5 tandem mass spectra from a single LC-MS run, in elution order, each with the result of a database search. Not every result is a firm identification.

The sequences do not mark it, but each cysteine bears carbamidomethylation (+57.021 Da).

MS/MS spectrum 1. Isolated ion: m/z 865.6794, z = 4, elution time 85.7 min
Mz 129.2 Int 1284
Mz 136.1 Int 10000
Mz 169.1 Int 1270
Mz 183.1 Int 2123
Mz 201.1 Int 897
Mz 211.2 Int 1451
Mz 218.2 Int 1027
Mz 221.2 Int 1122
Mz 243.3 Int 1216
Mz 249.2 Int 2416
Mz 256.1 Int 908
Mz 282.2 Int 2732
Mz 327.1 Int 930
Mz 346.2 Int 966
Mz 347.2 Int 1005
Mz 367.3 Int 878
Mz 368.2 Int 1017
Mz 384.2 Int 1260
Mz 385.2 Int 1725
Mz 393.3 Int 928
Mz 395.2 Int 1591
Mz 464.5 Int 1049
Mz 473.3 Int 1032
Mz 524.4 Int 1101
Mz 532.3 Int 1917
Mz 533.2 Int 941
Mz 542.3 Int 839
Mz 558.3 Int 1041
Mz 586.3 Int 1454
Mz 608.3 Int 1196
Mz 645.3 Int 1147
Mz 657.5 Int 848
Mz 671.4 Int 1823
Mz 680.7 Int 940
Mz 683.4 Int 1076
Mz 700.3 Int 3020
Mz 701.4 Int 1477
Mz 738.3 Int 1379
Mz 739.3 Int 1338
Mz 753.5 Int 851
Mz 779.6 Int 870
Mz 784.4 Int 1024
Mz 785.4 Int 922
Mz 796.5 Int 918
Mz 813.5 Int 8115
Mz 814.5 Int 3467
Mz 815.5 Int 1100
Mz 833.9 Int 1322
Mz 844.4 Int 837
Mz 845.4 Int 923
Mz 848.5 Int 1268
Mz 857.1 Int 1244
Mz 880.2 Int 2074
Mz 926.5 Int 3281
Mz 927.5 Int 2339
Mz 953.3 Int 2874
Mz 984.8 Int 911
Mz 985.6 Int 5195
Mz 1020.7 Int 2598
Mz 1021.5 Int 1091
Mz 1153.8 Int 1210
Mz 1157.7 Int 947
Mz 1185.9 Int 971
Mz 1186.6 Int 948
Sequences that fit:
* AANKFPAIIYGGSEAPIAIELDHDQVMN[Deamidated]M[Oxidation]QAK (45%)
* AANKFPAIIYGGSEAPIAIELDHDQVMNM[Oxidation]Q[Deamidated]AK (25%)
* AANKFPAIIYGGSEAPIAIELDHDQVM[Oxidation]NMQ[Deamidated]AK (5%)
* none of these (25%)
Marked peaks, taking the likeliest candidate:
Mz 129.2 Int 1284 none
Mz 136.1 Int 10000 Imm-Y
Mz 169.1 Int 1270 none
Mz 183.1 Int 2123 none
Mz 201.1 Int 897 y2-NH3
Mz 211.2 Int 1451 none
Mz 218.2 Int 1027 y2
Mz 221.2 Int 1122 none
Mz 243.3 Int 1216 none
Mz 249.2 Int 2416 none
Mz 256.1 Int 908 none
Mz 282.2 Int 2732 none
Mz 327.1 Int 930 none
Mz 346.2 Int 966 y3
Mz 347.2 Int 1005 none
Mz 367.3 Int 878 none
Mz 368.2 Int 1017 none
Mz 384.2 Int 1260 none
Mz 385.2 Int 1725 b4
Mz 393.3 Int 928 none
Mz 395.2 Int 1591 none
Mz 464.5 Int 1049 none
Mz 473.3 Int 1032 none
Mz 524.4 Int 1101 none
Mz 532.3 Int 1917 b5
Mz 533.2 Int 941 none
Mz 542.3 Int 839 none
Mz 558.3 Int 1041 none
Mz 586.3 Int 1454 none
Mz 608.3 Int 1196 y5
Mz 645.3 Int 1147 none
Mz 657.5 Int 848 none
Mz 671.4 Int 1823 none
Mz 680.7 Int 940 none
Mz 683.4 Int 1076 none
Mz 700.3 Int 3020 b7
Mz 701.4 Int 1477 b7+i
Mz 738.3 Int 1379 none
Mz 739.3 Int 1338 y6
Mz 753.5 Int 851 none
Mz 779.6 Int 870 none
Mz 784.4 Int 1024 none
Mz 785.4 Int 922 none
Mz 796.5 Int 918 none
Mz 813.5 Int 8115 b8
Mz 814.5 Int 3467 b8+i
Mz 815.5 Int 1100 none
Mz 833.9 Int 1322 none
Mz 844.4 Int 837 none
Mz 845.4 Int 923 none
Mz 848.5 Int 1268 none
Mz 857.1 Int 1244 none
Mz 880.2 Int 2074 none
Mz 926.5 Int 3281 b9
Mz 927.5 Int 2339 b9+i
Mz 953.3 Int 2874 none
Mz 984.8 Int 911 none
Mz 985.6 Int 5195 y17^2
Mz 1020.7 Int 2598 none
Mz 1021.5 Int 1091 none
Mz 1153.8 Int 1210 none
Mz 1157.7 Int 947 y21^2
Mz 1185.9 Int 971 none
Mz 1186.6 Int 948 none

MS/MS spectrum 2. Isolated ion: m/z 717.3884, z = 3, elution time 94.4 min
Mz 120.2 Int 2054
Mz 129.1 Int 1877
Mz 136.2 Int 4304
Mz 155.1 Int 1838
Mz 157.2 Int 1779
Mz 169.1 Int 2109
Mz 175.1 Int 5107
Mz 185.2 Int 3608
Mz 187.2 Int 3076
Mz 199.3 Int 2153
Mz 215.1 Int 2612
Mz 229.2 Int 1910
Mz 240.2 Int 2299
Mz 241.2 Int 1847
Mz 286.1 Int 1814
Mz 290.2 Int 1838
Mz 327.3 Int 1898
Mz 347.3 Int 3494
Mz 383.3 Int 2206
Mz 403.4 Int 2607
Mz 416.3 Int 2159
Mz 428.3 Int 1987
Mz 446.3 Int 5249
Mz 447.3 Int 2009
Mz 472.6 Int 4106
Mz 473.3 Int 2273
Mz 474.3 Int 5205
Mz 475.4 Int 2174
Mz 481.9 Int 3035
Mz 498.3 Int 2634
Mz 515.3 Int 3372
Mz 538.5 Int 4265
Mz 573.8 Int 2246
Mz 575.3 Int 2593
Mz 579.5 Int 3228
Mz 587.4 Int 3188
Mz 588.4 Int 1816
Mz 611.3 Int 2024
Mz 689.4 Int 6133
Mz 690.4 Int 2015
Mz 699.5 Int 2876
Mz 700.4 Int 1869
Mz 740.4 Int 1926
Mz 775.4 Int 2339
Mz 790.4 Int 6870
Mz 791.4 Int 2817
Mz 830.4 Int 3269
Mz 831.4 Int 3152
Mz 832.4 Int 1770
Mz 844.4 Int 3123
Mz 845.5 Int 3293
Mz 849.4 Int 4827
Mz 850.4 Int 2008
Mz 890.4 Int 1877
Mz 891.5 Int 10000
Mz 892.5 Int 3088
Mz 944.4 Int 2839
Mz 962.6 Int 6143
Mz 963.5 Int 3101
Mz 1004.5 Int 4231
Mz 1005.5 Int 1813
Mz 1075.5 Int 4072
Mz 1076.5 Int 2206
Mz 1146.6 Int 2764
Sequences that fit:
* [Delta:H(2)C(2)]-KYFPDATILALTTNEVTAR (80%)
* none of these (20%)
Marked peaks:
Mz 120.2 Int 2054 Imm-F
Mz 129.1 Int 1877 none
Mz 136.2 Int 4304 Imm-Y
Mz 155.1 Int 1838 b1
Mz 157.2 Int 1779 y1-H2O
Mz 169.1 Int 2109 none
Mz 175.1 Int 5107 y1
Mz 185.2 Int 3608 none
Mz 187.2 Int 3076 none
Mz 199.3 Int 2153 none
Mz 215.1 Int 2612 none
Mz 229.2 Int 1910 none
Mz 240.2 Int 2299 none
Mz 241.2 Int 1847 none
Mz 286.1 Int 1814 none
Mz 290.2 Int 1838 a2
Mz 327.3 Int 1898 none
Mz 347.3 Int 3494 y3
Mz 383.3 Int 2206 none
Mz 403.4 Int 2607 none
Mz 416.3 Int 2159 none
Mz 428.3 Int 1987 y4-H2O
Mz 446.3 Int 5249 y4
Mz 447.3 Int 2009 y4+i
Mz 472.6 Int 4106 none
Mz 473.3 Int 2273 none
Mz 474.3 Int 5205 none
Mz 475.4 Int 2174 none
Mz 481.9 Int 3035 b8^2
Mz 498.3 Int 2634 none
Mz 515.3 Int 3372 none
Mz 538.5 Int 4265 y10^2 or b9^2
Mz 573.8 Int 2246 b10^2
Mz 575.3 Int 2593 y5
Mz 579.5 Int 3228 none
Mz 587.4 Int 3188 none
Mz 588.4 Int 1816 none
Mz 611.3 Int 2024 none
Mz 689.4 Int 6133 y6
Mz 690.4 Int 2015 y6+i
Mz 699.5 Int 2876 none
Mz 700.4 Int 1869 none
Mz 740.4 Int 1926 none
Mz 775.4 Int 2339 none
Mz 790.4 Int 6870 y7
Mz 791.4 Int 2817 y7+i
Mz 830.4 Int 3269 none
Mz 831.4 Int 3152 none
Mz 832.4 Int 1770 none
Mz 844.4 Int 3123 none
Mz 845.5 Int 3293 none
Mz 849.4 Int 4827 b7
Mz 850.4 Int 2008 b7+i
Mz 890.4 Int 1877 none
Mz 891.5 Int 10000 y8
Mz 892.5 Int 3088 y8+i
Mz 944.4 Int 2839 none
Mz 962.6 Int 6143 b8
Mz 963.5 Int 3101 b8+i
Mz 1004.5 Int 4231 y9
Mz 1005.5 Int 1813 y9+i
Mz 1075.5 Int 4072 y10 or b9
Mz 1076.5 Int 2206 none
Mz 1146.6 Int 2764 b10

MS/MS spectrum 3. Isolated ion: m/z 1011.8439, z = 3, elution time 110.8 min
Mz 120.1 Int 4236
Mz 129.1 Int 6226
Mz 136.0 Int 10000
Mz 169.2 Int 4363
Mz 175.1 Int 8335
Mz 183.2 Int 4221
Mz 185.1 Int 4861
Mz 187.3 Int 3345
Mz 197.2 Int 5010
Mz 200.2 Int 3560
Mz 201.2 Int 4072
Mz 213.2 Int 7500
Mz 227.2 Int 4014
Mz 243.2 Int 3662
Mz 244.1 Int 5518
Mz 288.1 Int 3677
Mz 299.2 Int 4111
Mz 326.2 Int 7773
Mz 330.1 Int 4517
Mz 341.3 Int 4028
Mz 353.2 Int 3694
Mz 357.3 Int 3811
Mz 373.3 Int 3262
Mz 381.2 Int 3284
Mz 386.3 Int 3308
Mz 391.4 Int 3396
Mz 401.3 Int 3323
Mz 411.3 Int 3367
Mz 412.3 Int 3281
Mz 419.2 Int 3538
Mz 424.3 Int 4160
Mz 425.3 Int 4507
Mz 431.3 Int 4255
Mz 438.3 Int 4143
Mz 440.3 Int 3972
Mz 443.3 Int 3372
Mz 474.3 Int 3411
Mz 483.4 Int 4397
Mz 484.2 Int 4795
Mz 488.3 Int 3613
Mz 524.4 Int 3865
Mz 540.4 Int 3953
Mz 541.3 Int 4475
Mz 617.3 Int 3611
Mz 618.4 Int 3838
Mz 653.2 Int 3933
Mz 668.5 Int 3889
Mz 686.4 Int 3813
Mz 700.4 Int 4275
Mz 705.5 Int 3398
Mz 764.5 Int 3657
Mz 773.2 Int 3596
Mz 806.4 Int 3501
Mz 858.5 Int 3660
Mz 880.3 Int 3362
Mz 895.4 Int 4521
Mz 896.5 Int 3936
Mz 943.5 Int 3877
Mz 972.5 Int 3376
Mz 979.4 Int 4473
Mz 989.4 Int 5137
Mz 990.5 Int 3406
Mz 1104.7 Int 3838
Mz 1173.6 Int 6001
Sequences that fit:
* KTGFAYGAGVQINPVENIAINASYEYSR via the M+1 peak (50%)
* none of these (50%)
Marked peaks:
Mz 120.1 Int 4236 Imm-F
Mz 129.1 Int 6226 none
Mz 136.0 Int 10000 Imm-Y
Mz 169.2 Int 4363 none
Mz 175.1 Int 8335 y1
Mz 183.2 Int 4221 none
Mz 185.1 Int 4861 none
Mz 187.3 Int 3345 none
Mz 197.2 Int 5010 none
Mz 200.2 Int 3560 none
Mz 201.2 Int 4072 none
Mz 213.2 Int 7500 none
Mz 227.2 Int 4014 none
Mz 243.2 Int 3662 none
Mz 244.1 Int 5518 none
Mz 288.1 Int 3677 none
Mz 299.2 Int 4111 none
Mz 326.2 Int 7773 none
Mz 330.1 Int 4517 none
Mz 341.3 Int 4028 none
Mz 353.2 Int 3694 none
Mz 357.3 Int 3811 none
Mz 373.3 Int 3262 none
Mz 381.2 Int 3284 none
Mz 386.3 Int 3308 none
Mz 391.4 Int 3396 none
Mz 401.3 Int 3323 none
Mz 411.3 Int 3367 none
Mz 412.3 Int 3281 none
Mz 419.2 Int 3538 none
Mz 424.3 Int 4160 none
Mz 425.3 Int 4507 y3
Mz 431.3 Int 4255 none
Mz 438.3 Int 4143 none
Mz 440.3 Int 3972 none
Mz 443.3 Int 3372 none
Mz 474.3 Int 3411 none
Mz 483.4 Int 4397 none
Mz 484.2 Int 4795 none
Mz 488.3 Int 3613 none
Mz 524.4 Int 3865 none
Mz 540.4 Int 3953 none
Mz 541.3 Int 4475 none
Mz 617.3 Int 3611 none
Mz 618.4 Int 3838 none
Mz 653.2 Int 3933 none
Mz 668.5 Int 3889 b6
Mz 686.4 Int 3813 none
Mz 700.4 Int 4275 none
Mz 705.5 Int 3398 none
Mz 764.5 Int 3657 none
Mz 773.2 Int 3596 none
Mz 806.4 Int 3501 none
Mz 858.5 Int 3660 none
Mz 880.3 Int 3362 none
Mz 895.4 Int 4521 none
Mz 896.5 Int 3936 none
Mz 943.5 Int 3877 none
Mz 972.5 Int 3376 none
Mz 979.4 Int 4473 none
Mz 989.4 Int 5137 y8
Mz 990.5 Int 3406 y8+i
Mz 1104.7 Int 3838 none
Mz 1173.6 Int 6001 y10

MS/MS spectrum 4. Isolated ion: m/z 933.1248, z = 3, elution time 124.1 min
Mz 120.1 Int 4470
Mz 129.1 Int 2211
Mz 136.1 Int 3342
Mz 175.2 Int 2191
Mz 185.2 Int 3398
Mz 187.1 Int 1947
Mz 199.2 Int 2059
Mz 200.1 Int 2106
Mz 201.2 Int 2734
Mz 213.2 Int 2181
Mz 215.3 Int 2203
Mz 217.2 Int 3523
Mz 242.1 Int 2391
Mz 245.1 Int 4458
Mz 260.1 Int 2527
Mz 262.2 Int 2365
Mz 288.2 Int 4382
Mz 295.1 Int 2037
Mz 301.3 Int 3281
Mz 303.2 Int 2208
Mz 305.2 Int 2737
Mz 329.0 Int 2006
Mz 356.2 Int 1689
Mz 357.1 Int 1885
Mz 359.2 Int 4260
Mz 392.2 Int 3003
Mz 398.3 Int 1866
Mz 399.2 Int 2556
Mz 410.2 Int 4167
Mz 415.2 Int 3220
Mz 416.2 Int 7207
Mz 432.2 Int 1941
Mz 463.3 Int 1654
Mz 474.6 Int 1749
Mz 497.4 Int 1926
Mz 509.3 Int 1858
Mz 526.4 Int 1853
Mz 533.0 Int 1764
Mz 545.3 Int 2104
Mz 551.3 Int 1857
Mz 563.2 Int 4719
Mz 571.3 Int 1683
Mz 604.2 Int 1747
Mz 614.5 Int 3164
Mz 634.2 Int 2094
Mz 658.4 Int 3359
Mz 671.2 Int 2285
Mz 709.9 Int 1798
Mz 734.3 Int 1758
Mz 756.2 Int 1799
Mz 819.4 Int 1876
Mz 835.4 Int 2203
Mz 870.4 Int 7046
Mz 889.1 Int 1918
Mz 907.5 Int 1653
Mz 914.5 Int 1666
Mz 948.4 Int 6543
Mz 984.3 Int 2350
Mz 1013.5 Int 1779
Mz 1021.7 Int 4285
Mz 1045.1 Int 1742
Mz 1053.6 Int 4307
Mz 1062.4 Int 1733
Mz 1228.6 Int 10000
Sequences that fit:
* [Delta:H(2)C(2)]-NFQFASNLVM[Oxidation]FDLPFNPDLLEQR (85%)
* none of these (15%)
Marked peaks:
Mz 120.1 Int 4470 Imm-F
Mz 129.1 Int 2211 none
Mz 136.1 Int 3342 none
Mz 175.2 Int 2191 y1
Mz 185.2 Int 3398 none
Mz 187.1 Int 1947 none
Mz 199.2 Int 2059 none
Mz 200.1 Int 2106 none
Mz 201.2 Int 2734 none
Mz 213.2 Int 2181 none
Mz 215.3 Int 2203 none
Mz 217.2 Int 3523 none
Mz 242.1 Int 2391 none
Mz 245.1 Int 4458 none
Mz 260.1 Int 2527 a2
Mz 262.2 Int 2365 none
Mz 288.2 Int 4382 b2
Mz 295.1 Int 2037 none
Mz 301.3 Int 3281 none
Mz 303.2 Int 2208 y2
Mz 305.2 Int 2737 none
Mz 329.0 Int 2006 none
Mz 356.2 Int 1689 none
Mz 357.1 Int 1885 none
Mz 359.2 Int 4260 none
Mz 392.2 Int 3003 none
Mz 398.3 Int 1866 none
Mz 399.2 Int 2556 b3-NH3
Mz 410.2 Int 4167 none
Mz 415.2 Int 3220 y3-NH3
Mz 416.2 Int 7207 b3
Mz 432.2 Int 1941 y3
Mz 463.3 Int 1654 none
Mz 474.6 Int 1749 none
Mz 497.4 Int 1926 none
Mz 509.3 Int 1858 none
Mz 526.4 Int 1853 none
Mz 533.0 Int 1764 none
Mz 545.3 Int 2104 y4
Mz 551.3 Int 1857 none
Mz 563.2 Int 4719 b4
Mz 571.3 Int 1683 none
Mz 604.2 Int 1747 none
Mz 614.5 Int 3164 none
Mz 634.2 Int 2094 b5
Mz 658.4 Int 3359 y5
Mz 671.2 Int 2285 b11^2 or y11^2
Mz 709.9 Int 1798 none
Mz 734.3 Int 1758 none
Mz 756.2 Int 1799 none
Mz 819.4 Int 1876 none
Mz 835.4 Int 2203 b7
Mz 870.4 Int 7046 y7
Mz 889.1 Int 1918 none
Mz 907.5 Int 1653 b15^2
Mz 914.5 Int 1666 none
Mz 948.4 Int 6543 b8
Mz 984.3 Int 2350 none
Mz 1013.5 Int 1779 none
Mz 1021.7 Int 4285 none
Mz 1045.1 Int 1742 none
Mz 1053.6 Int 4307 none
Mz 1062.4 Int 1733 none
Mz 1228.6 Int 10000 y10

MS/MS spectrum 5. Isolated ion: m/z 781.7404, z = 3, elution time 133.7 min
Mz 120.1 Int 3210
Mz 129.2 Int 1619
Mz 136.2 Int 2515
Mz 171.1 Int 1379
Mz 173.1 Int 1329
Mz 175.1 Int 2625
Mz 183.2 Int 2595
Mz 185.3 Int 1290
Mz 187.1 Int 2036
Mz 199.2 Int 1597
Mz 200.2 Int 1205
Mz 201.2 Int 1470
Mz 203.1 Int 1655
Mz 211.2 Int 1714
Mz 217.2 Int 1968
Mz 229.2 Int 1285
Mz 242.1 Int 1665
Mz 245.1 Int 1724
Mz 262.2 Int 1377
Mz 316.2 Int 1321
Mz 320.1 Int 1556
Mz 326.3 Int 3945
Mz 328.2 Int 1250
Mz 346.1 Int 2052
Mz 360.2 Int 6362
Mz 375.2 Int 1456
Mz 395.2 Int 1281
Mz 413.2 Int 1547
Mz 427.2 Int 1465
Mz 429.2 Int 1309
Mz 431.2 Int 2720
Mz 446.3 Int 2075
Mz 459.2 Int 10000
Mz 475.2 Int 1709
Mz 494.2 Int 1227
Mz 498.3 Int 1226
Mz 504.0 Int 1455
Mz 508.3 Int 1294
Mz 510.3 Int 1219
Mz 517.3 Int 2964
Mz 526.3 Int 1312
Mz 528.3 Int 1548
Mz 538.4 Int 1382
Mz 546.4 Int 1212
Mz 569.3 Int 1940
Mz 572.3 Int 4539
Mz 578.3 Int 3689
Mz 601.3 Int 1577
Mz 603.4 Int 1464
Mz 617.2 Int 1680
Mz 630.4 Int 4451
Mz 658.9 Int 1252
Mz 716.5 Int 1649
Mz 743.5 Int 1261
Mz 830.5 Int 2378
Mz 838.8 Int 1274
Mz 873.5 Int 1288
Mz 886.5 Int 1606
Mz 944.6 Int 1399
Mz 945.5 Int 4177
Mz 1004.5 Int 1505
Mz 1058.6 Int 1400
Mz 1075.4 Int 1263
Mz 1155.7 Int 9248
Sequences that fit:
* [Delta:H(2)C(2)]-AFDVLSDDDALPLDSLLAAISR (90%)
Marked peaks:
Mz 120.1 Int 3210 Imm-F
Mz 129.2 Int 1619 none
Mz 136.2 Int 2515 none
Mz 171.1 Int 1379 none
Mz 173.1 Int 1329 none
Mz 175.1 Int 2625 y1
Mz 183.2 Int 2595 none
Mz 185.3 Int 1290 none
Mz 187.1 Int 2036 none
Mz 199.2 Int 1597 none
Mz 200.2 Int 1205 none
Mz 201.2 Int 1470 none
Mz 203.1 Int 1655 none
Mz 211.2 Int 1714 none
Mz 217.2 Int 1968 a2
Mz 229.2 Int 1285 none
Mz 242.1 Int 1665 none
Mz 245.1 Int 1724 b2
Mz 262.2 Int 1377 y2
Mz 316.2 Int 1321 none
Mz 320.1 Int 1556 none
Mz 326.3 Int 3945 none
Mz 328.2 Int 1250 none
Mz 346.1 Int 2052 none
Mz 360.2 Int 6362 b3
Mz 375.2 Int 1456 y3
Mz 395.2 Int 1281 none
Mz 413.2 Int 1547 none
Mz 427.2 Int 1465 none
Mz 429.2 Int 1309 y4-NH3
Mz 431.2 Int 2720 a4
Mz 446.3 Int 2075 y4
Mz 459.2 Int 10000 b4
Mz 475.2 Int 1709 none
Mz 494.2 Int 1227 none
Mz 498.3 Int 1226 none
Mz 504.0 Int 1455 none
Mz 508.3 Int 1294 none
Mz 510.3 Int 1219 none
Mz 517.3 Int 2964 y5
Mz 526.3 Int 1312 none
Mz 528.3 Int 1548 none
Mz 538.4 Int 1382 none
Mz 546.4 Int 1212 none
Mz 569.3 Int 1940 none
Mz 572.3 Int 4539 b5
Mz 578.3 Int 3689 y11^2
Mz 601.3 Int 1577 none
Mz 603.4 Int 1464 none
Mz 617.2 Int 1680 none
Mz 630.4 Int 4451 y6
Mz 658.9 Int 1252 none
Mz 716.5 Int 1649 none
Mz 743.5 Int 1261 y7
Mz 830.5 Int 2378 y8
Mz 838.8 Int 1274 none
Mz 873.5 Int 1288 none
Mz 886.5 Int 1606 y17^2
Mz 944.6 Int 1399 none
Mz 945.5 Int 4177 y9
Mz 1004.5 Int 1505 b9
Mz 1058.6 Int 1400 y10
Mz 1075.4 Int 1263 b10
Mz 1155.7 Int 9248 y11

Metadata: Proteins were subjected to digestion with trypsin. The mass spectrometer used for acquisition was Orbitrap Fusion Lumos. Expect fragment mass errors of up to 0.5 m/z.